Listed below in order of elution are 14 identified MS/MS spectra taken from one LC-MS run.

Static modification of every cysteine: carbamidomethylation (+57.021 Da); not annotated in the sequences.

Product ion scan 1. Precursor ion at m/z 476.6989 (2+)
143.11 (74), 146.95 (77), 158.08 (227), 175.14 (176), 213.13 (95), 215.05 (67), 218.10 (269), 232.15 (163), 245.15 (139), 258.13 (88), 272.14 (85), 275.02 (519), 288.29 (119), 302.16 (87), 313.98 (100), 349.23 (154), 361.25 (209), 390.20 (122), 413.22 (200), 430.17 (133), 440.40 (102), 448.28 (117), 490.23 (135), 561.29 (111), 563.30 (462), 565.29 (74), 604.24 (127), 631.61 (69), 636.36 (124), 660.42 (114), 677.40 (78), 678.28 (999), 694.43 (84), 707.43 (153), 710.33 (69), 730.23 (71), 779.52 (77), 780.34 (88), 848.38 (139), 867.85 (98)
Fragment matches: y_1 146.95, y_2 218.10, b_2-NH3 258.13, b_2 275.02, y_3 349.23, b_3 390.20, y_5 563.30, b_5 604.24, y_6 678.28
Peptide matches: {"NCDVDMAK": "near certain, 99%"}
Elemental formula: C36H61N11O15S2
Theoretical neutral mass: 951.3790 Da
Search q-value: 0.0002
Observed mass: 951.383 Da
Order not shown by the fragments: N1-C2, V4-D5

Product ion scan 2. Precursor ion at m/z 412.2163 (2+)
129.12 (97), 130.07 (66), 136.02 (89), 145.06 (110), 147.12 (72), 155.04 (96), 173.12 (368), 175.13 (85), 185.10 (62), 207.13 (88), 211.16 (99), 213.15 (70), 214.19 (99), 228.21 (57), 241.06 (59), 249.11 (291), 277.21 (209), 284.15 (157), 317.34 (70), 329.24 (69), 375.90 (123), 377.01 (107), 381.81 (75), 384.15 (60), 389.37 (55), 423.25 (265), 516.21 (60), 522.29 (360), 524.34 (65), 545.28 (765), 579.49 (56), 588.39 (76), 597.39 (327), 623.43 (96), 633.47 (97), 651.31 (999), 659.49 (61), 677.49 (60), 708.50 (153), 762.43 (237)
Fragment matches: y_1-H2O 129.12, a_2 145.06, y_1 147.12, b_2-H2O 155.04, b_2 173.12, b_3-H2O 284.15, y_3 423.25, y_4 522.29, y_5 651.31, b_6-H2O 659.49, b_6 677.49
Peptide matches: {"ATEVFEK": "near certain, 99%"}
Elemental formula: C37H58N8O13
Theoretical neutral mass: 822.4123 Da
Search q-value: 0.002
Observed mass: 822.418 Da
Order not shown by the fragments: A1-T2, F5-E6

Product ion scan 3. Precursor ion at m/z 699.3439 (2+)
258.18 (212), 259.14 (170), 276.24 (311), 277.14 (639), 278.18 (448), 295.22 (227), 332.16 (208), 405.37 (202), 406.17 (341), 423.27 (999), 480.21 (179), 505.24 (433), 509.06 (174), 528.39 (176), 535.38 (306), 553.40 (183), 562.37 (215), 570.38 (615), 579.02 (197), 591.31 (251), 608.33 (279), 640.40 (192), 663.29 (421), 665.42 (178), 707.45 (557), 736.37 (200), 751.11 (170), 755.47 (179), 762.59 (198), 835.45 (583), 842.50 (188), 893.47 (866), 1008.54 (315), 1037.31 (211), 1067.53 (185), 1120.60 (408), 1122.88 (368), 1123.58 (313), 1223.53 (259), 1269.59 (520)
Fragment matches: b_2-H2O 258.18, b_2 276.24, y_4 480.21, b_4 505.24, y_5-NH3 591.31, y_5 608.33, y_6 707.45, y_8 893.47, y_9 1008.54, b_10 1120.60, y_11 1269.59
Peptide matches: {"KFNDSVVQSDMK": "near certain, 99%"}
Elemental formula: C59H96N16O21S
Theoretical neutral mass: 1396.6657 Da
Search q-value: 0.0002
Observed mass: 1396.673 Da
Order not shown by the fragments: S5-V6, S9-D10, M11-K12

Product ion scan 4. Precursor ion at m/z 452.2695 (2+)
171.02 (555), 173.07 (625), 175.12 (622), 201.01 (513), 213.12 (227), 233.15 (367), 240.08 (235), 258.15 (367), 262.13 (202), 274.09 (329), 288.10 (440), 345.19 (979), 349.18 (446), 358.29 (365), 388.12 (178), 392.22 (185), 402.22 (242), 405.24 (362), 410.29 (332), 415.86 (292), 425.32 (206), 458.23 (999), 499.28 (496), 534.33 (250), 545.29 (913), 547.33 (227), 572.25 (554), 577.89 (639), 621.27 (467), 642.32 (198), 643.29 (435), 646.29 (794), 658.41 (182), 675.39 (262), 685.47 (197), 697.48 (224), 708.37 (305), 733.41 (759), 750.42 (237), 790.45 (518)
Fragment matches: b_2 171.02, y_1 175.12, b_3-H2O 240.08, b_3 258.15, y_2 288.10, y_3 345.19, y_4 458.23, y_5 545.29, y_6 646.29, y_7 733.41, y_8 790.45
Peptide matches: {"LGSTSLGIR": "near certain, 99%"}
Elemental formula: C38H70N12O13
Theoretical neutral mass: 902.5185 Da
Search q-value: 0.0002
Observed mass: 902.524 Da
Order not shown by the fragments: none

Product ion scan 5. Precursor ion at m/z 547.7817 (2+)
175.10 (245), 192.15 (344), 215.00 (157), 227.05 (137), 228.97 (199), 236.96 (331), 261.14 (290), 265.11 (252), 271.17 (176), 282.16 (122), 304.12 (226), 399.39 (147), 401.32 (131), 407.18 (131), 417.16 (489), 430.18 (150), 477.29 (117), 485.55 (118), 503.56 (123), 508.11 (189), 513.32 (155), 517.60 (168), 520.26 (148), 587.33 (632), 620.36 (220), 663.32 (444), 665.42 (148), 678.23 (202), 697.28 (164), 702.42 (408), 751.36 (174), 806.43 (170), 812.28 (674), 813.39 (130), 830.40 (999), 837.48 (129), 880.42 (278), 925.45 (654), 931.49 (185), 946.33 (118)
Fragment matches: y_1 175.10, a_2 236.96, b_2 265.11, y_2 304.12, y_3 417.16, b_4 508.11, y_4-NH3 513.32, y_5 587.33, b_6 678.23, y_6 702.42, y_7 830.40, y_8 931.49
Peptide matches: {"YTQDGLLER": "near certain, 99%"}
Elemental formula: C47H75N13O17
Theoretical neutral mass: 1093.5404 Da
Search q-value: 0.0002
Observed mass: 1093.549 Da
Order not shown by the fragments: G5-L6

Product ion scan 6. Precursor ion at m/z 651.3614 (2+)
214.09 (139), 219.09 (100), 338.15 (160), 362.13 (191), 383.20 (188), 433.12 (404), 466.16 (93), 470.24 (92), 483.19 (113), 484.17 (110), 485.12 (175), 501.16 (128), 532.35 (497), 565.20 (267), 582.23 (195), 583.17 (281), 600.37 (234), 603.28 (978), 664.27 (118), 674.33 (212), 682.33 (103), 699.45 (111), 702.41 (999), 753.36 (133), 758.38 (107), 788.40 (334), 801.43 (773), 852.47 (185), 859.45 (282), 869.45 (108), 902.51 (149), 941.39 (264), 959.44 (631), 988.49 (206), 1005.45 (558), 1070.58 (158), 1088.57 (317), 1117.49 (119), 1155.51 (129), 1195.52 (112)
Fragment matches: b_2 214.09, y_4 362.13, b_4-NH3 383.20, y_5 433.12, b_5-H2O 483.19, b_5 501.16, y_6 532.35, b_6-H2O 582.23, b_6-NH3 583.17, b_6 600.37, y_7 603.28, b_7-NH3 682.33, b_7 699.45, y_8 702.41, b_8-NH3 753.36, y_9 801.43, b_9-NH3 852.47, b_9 869.45, y_10 902.51, y_11 959.44, y_12-H2O 1070.58, y_12 1088.57, b_13 1155.51
Peptide matches: {"VNEGTVVAVAAGSK": "near certain, 99%"}
Elemental formula: C55H96N16O20
Theoretical neutral mass: 1300.6987 Da
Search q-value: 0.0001
Observed mass: 1300.708 Da
Order not shown by the fragments: V1-N2, A11-S13

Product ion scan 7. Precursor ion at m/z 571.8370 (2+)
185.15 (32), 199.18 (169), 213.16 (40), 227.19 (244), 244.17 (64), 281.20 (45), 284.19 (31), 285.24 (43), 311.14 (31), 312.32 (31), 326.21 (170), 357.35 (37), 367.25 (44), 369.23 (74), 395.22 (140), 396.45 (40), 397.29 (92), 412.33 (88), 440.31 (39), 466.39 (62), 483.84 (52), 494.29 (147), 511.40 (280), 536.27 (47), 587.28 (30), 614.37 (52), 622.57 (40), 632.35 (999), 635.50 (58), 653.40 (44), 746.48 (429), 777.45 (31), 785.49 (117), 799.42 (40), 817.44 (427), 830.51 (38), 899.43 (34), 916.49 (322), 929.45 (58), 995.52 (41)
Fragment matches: a_2 199.18, b_2 227.19, b_3 326.21, a_4 369.23, b_4 397.29, b_5-NH3 494.29, b_5 511.40, y_6-H2O 614.37, y_6 632.35, y_7 746.48, y_8-H2O 799.42, y_8 817.44, y_9-NH3 899.43, y_9 916.49
Peptide matches: {"LLVANPPYGAK": "very likely, 90%"}
Elemental formula: C54H87N13O14
Theoretical neutral mass: 1141.6495 Da
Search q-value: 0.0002
Observed mass: 1141.659 Da
Order not shown by the fragments: P6-K11

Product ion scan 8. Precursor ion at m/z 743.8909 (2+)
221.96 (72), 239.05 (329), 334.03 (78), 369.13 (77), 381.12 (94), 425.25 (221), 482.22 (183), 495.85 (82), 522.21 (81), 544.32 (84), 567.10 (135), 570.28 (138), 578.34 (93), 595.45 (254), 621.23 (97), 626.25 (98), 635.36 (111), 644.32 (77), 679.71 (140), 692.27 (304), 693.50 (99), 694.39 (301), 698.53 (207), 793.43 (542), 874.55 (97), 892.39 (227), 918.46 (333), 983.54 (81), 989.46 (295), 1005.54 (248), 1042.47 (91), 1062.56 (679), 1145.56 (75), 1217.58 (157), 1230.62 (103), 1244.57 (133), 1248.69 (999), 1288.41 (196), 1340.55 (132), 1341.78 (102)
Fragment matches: b_2-NH3 221.96, b_2 239.05, b_3 425.25, b_4 482.22, b_5 595.45, y_7 635.36, y_8 692.27, b_6 694.39, y_9 793.43, y_10-H2O 874.55, y_10 892.39, y_11 1005.54, y_12 1062.56, y_13-H2O 1230.62, y_13 1248.69, b_14 1340.55
Peptide matches: {"THWGLVTGSSSGIGK": "near certain, 99%"}
Elemental formula: C65H103N19O21
Theoretical neutral mass: 1485.7576 Da
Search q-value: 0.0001
Observed mass: 1485.767 Da
Order not shown by the fragments: T1-H2, S9-G14

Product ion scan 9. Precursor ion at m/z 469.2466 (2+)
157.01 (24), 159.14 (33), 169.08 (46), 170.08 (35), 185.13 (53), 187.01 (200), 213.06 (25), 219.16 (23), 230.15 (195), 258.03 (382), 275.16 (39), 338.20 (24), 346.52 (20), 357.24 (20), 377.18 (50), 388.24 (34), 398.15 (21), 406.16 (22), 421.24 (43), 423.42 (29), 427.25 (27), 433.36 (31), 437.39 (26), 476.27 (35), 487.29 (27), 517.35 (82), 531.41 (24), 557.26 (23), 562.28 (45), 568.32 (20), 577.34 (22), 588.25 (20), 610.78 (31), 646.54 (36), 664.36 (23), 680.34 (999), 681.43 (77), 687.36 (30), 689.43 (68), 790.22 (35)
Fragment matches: imm(W) 159.14, a_2 230.15, b_2 258.03, y_3 275.16, y_4 388.24, b_3 421.24, y_5 517.35, y_6 680.34, y_6 13C 681.43
Peptide matches: {"AWYEIGAK": "near certain, 98%"}
Elemental formula: C45H64N10O12
Theoretical neutral mass: 936.4705 Da
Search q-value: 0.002
Observed mass: 936.479 Da
Order not shown by the fragments: A1-W2, G6-K8

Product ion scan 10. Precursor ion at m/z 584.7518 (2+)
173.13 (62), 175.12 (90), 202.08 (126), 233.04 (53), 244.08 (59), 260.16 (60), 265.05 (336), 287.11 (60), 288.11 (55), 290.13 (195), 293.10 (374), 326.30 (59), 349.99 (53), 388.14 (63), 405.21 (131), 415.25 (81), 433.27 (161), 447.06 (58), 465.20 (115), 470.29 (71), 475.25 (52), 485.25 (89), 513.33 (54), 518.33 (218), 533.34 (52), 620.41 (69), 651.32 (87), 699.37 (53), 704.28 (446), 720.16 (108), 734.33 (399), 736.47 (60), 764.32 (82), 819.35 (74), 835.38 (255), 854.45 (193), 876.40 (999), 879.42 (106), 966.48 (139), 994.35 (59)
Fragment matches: y_1 175.12, a_2 265.05, y_2 290.13, b_2 293.10, y_3-NH3 388.14, y_3 405.21, b_4-H2O 447.06, b_4 465.20, y_4 518.33, b_5 651.32, y_5 704.28, b_6 764.32, y_6 819.35, y_7 876.40, b_7 879.42, b_8 994.35
Peptide matches: {"YEGDWLDDR": "near certain, 99%"}
Elemental formula: C51H69N13O19
Theoretical neutral mass: 1167.4833 Da
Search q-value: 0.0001
Observed mass: 1167.489 Da
Order not shown by the fragments: Y1-E2

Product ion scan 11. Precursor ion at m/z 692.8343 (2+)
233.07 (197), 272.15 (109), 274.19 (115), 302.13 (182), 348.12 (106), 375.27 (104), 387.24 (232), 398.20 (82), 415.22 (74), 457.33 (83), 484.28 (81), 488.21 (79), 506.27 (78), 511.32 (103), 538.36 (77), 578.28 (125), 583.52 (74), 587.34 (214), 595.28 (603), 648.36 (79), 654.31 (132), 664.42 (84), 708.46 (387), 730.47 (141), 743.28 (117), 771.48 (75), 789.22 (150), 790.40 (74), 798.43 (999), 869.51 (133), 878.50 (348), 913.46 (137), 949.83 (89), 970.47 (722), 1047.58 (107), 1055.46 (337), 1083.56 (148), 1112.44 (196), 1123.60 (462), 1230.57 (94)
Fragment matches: a_3 274.19, b_3 302.13, a_4 387.24, b_4 415.22, y_7(2+) 457.33, b_6 587.34, y_11(2+) 664.42, y_6 798.43, y_7 913.46, y_8 970.47, b_10 1047.58, y_9 1083.56, y_10 1230.57
Peptide matches: {"GPFIGDPAYEYR": "near certain, 99%"}
Elemental formula: C65H89N15O19
Theoretical neutral mass: 1383.6459 Da
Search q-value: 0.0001
Observed mass: 1383.654 Da
Order not shown by the fragments: P7-E10, Y11-R12

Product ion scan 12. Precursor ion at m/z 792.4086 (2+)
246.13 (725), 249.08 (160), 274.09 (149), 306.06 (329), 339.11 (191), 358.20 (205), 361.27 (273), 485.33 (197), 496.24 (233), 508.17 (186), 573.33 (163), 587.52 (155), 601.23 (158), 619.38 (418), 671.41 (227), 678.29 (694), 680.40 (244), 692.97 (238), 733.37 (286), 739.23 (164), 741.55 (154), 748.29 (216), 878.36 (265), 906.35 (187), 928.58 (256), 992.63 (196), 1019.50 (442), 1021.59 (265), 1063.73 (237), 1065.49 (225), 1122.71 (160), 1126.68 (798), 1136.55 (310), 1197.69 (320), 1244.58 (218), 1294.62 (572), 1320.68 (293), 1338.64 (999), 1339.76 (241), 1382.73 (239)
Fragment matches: y_2 246.13, y_3 361.27, y_4 508.17, y_6 678.29, b_9 906.35, y_8 928.58, b_10 1019.50, y_10 1126.68, y_11 1197.69, y_12 1294.62, b_13-H2O 1320.68, b_13 1338.64, b_13 13C 1339.76
Peptide matches: {"AMSPAPTHILGFDAR": "near certain, 99%"}
Elemental formula: C70H110N20O20S
Theoretical neutral mass: 1582.7926 Da
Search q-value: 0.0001
Observed mass: 1582.803 Da
Order not shown by the fragments: A1-S3, P6-T7, H8-I9, A14-R15

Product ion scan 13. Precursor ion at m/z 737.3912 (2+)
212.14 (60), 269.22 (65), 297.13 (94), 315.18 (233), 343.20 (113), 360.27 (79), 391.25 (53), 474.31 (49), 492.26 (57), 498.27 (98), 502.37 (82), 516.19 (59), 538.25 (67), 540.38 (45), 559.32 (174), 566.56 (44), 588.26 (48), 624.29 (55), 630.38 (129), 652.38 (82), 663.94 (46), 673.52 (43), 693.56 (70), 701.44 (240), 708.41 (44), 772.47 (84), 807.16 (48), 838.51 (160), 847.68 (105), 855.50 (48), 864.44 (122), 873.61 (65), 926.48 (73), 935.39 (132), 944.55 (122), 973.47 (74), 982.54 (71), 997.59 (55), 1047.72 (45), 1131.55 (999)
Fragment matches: b_3-H2O 212.14, a_4 315.18, b_4 343.20, y_3 391.25, y_4-H2O 474.31, y_4 492.26, y_7 864.44, y_8 935.39, b_10 982.54, y_10 1131.55
Peptide matches: {"ATGIPVAQLMTSER": "very likely, 90%"}
Elemental formula: C62H108N18O21S
Theoretical neutral mass: 1472.7657 Da
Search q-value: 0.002
Observed mass: 1472.768 Da
Order not shown by the fragments: A1-I4, P5-V6, Q8-M10, S12-R14

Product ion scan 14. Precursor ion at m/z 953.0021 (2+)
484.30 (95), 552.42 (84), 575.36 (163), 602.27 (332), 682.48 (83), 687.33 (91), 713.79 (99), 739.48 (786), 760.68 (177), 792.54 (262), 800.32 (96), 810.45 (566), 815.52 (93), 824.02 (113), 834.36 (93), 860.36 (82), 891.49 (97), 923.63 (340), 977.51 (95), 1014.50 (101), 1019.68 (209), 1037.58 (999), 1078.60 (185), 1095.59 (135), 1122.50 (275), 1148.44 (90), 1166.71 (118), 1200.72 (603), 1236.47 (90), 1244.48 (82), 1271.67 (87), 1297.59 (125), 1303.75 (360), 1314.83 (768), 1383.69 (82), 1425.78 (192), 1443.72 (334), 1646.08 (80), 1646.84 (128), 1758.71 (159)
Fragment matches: y_4-NH3 484.30, y_5 602.27, b_6-H2O 687.33, y_6 739.48, y_7-H2O 792.54, y_7 810.45, y_14(2+) 860.36, y_8 923.63, y_9-H2O 1019.68, y_9 1037.58, b_9-NH3 1078.60, b_9 1095.59, b_10-H2O 1148.44, b_10 1166.71, y_10 1200.72, b_11 1303.75, y_11 1314.83, y_12-H2O 1425.78, y_12 1443.72, b_14 1646.08, b_15 1758.71
Peptide matches: {"SVFQENYNLAHTQLLK": "near certain, 99%"}
Elemental formula: C86H133N23O26
Theoretical neutral mass: 1903.9792 Da
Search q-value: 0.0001
Observed mass: 1903.990 Da
Order not shown by the fragments: S1-V2, F3-Q4, T12-L14

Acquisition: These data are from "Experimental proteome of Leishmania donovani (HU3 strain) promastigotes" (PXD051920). The sample under study is from Leishmania donovani. Deep proteome profiling of Leishmania donovani HU3 promastigotes used for proteogenomic re-annotation of the genome, including new protein-coding genes, N-terminal extensions and post-translational modifications. A single cultured sample was digested by different procedures (S-Trap or in-gel, trypsin or chymotrypsin) and analysed by LC-MS/MS; there are no experimental groups. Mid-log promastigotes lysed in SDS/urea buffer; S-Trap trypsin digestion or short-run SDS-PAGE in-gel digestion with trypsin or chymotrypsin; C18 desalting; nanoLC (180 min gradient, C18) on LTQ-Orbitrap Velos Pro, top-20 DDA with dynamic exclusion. Sample details: strain: HU3; material: promastigote cells; time: mid-logarithmic growth phase; medium: RPMI with 10% fetal bovine serum and hemin. Peptides were generated by digestion with trypsin. Instrument used: LTQ Orbitrap Velos. Fragment m/z values are accurate only to about 0.5.